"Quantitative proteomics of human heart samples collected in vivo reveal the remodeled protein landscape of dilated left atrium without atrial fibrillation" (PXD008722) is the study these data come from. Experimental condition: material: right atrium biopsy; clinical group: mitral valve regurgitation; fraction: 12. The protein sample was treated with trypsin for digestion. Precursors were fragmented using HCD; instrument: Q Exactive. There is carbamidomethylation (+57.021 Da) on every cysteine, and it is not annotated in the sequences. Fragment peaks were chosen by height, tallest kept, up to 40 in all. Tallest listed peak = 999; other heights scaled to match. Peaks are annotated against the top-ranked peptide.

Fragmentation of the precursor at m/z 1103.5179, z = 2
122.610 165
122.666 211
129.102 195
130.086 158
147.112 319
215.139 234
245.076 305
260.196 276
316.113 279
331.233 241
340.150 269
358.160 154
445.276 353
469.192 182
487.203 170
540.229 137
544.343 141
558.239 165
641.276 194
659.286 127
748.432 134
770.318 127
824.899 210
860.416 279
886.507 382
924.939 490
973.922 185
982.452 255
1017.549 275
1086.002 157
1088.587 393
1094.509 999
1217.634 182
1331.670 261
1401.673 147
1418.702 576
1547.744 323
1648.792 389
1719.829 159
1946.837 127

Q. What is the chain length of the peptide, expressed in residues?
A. 20 amino acid residues.

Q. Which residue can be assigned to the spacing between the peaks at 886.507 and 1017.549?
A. The separation is 131.042, consistent with methionine (M) at residue mass 131.040.

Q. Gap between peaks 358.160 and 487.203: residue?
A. Subtraction gives 129.043, which matches the residue mass of glutamate (E) (129.043).

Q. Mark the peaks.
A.
- y1, 147.112
- y2, 260.196
- y3, 331.233
- y4, 445.276
- y5, 544.343
- y8, 886.507
- y9, 1017.549
- y10, 1088.587
- y11, 1217.634
- y12, 1331.670
- y13, 1418.702
- y14, 1547.744
- y15, 1648.792
- y15^2, 824.899
- y16, 1719.829
- y16^2, 860.416
- y17^2, 924.939
- y18^2, 982.452
- b3, 358.160
- b4, 487.203
- b5, 558.239
- b6, 659.286
- b18, 1946.837
- b18^2, 973.922
- y1-H2O, 129.102
- y1-NH3, 130.086
- y13-NH3, 1401.673
- b3-H2O, 340.150
- b4-H2O, 469.192
- b5-H2O, 540.229
- b6-H2O, 641.276
- b7-H2O, 770.318
- a2, 215.139
- prec-H2O^2, 1094.509
- int DE, 245.076
- int DEA, 316.113

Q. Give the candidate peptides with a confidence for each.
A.
* ELDEATESNEAMGREVNALK [firm]